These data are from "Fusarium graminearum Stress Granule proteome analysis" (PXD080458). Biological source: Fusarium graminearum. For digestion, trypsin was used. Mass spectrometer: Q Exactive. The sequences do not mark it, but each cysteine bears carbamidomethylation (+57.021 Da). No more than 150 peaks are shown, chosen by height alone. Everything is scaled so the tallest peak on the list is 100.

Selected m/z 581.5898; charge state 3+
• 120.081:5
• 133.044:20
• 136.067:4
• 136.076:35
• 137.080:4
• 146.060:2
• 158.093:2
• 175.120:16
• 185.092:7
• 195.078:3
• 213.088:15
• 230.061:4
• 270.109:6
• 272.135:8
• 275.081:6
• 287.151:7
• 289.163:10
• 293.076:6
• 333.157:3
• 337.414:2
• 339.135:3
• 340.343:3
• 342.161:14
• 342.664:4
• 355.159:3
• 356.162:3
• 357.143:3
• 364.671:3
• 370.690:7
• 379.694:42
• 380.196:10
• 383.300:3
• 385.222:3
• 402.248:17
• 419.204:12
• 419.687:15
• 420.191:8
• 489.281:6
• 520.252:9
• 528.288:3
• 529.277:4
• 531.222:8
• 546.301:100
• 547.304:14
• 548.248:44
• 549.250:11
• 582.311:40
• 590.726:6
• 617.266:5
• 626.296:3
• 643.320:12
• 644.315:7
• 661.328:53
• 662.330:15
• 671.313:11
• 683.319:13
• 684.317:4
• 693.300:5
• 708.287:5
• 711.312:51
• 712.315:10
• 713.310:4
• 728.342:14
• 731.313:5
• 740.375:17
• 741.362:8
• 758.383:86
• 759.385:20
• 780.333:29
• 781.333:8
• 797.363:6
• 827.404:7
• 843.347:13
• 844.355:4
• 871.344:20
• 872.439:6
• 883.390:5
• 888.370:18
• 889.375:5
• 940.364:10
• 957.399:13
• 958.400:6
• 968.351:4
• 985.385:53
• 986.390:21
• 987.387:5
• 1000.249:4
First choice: FRDEYCNPDGSINR
Probability correct: 99%
PTMs: only the fixed ones
Elemental formula: C72H107N23O26S
Theoretical neutral mass: 1741.7478 Da
Cleavages seen: 11 of 13
Protein match: DNA-directed RNA polymerases I, II, and III subunit RPABC1 (FUG_LOCUS462798, A0A2H3G3N8)
Position in protein: 48-61
Residues whose order the peaks leave open: F1-D3
Marked peaks:
| m/z | ion |
|---|---|
| 120.081 | imm F |
| 133.044 | imm C(cam) |
| 136.076 | imm Y |
| 137.080 | imm Y iso1 |
| 158.093 | y(1)-NH3 |
| 175.120 | y(1) |
| 185.092 | internal PD-CO |
| 213.088 | internal PD |
| 270.109 | internal PDG |
| 272.135 | y(2)-NH3 |
| 275.081 | internal CN |
| 287.151 | b(2)-NH3 |
| 289.163 | y(2) |
| 356.162 | b(5) 2+ |
| 357.143 | internal PDGS |
| 370.690 | y(7)-H2O 2+ |
| 379.694 | y(7) 2+ |
| 380.196 | y(7) 2+ iso1 |
| 385.222 | y(3)-NH3 |
| 402.248 | y(3) |
| 419.204 | b(3) |
| 489.281 | y(4) |
| 520.252 | a(4) |
| 528.288 | y(5)-H2O |
| 529.277 | y(5)-NH3 |
| 531.222 | b(4)-NH3 |
| 546.301 | y(5) |
| 547.304 | y(5) iso1 |
| 548.248 | b(4) |
| 549.250 | b(4) iso1 |
| 590.726 | b(9)-NH3 2+ |
| 643.320 | y(6)-H2O |
| 661.328 | y(6) |
| 662.330 | y(6) iso1 |
| 683.319 | a(5) |
| 684.317 | a(5) iso1 |
| 693.300 | b(5)-H2O |
| 711.312 | b(5) |
| 712.315 | b(5) iso1 |
| 740.375 | y(7)-H2O |
| 741.362 | y(7)-NH3 |
| 758.383 | y(7) |
| 759.385 | y(7) iso1 |
| 843.347 | a(6) |
| 844.355 | a(6) iso1 |
| 871.344 | b(6) |
| 968.351 | b(7)-NH3 |
| 985.385 | b(7) |
| 986.390 | b(7) iso1 |
| 987.387 | b(7) iso2 |